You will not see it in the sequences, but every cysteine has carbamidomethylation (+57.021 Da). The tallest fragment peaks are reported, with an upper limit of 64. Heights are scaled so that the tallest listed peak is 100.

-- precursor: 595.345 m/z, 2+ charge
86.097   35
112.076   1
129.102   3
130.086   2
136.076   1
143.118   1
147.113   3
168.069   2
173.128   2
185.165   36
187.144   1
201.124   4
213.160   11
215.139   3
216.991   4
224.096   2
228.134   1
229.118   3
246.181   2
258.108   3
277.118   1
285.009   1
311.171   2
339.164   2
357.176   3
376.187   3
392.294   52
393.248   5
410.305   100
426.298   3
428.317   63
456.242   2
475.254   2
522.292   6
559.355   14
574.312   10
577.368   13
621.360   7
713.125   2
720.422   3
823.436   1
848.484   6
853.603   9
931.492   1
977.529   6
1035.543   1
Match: IVEGAVVEFVK
Estimated probability: 0.98
Not ruled out: none in contention
Mods: none; Chemical formula: C56H92N12O16; Theoretical neutral mass: 1188.6754 Da; Bond coverage: 8 of 10; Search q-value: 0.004; Species: Mus musculus; Observed mass: 1188.675 Da; Residues the ladder does not order: I1-V2, G4-A5
Matched peaks: 86.097 is immonium L/I, 129.102 is y1-H2O, 130.086 is y1-NH3, 147.113 is y1, 185.165 is a2, 213.160 is b2, 228.134 is internal-GAV, 246.181 is y2, 258.108 is internal-EGA, 357.176 is internal-VEGA, 376.187 is internal-VEF, 393.248 is y3, 475.254 is internal-VVEF, 522.292 is y4, 621.360 is y5, 720.422 is y6, 848.484 is y8, 977.529 is y9

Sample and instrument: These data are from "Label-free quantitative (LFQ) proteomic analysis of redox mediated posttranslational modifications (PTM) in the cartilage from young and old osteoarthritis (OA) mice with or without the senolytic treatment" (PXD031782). The biological material was derived from Mus musculus. Experimental condition: strain: C57BL/6; material: knee joint cartilage; health: osteoarthritis (anterior cruciate ligament transection). The enzyme used for digestion was trypsin. Recorded on Q Exactive HF.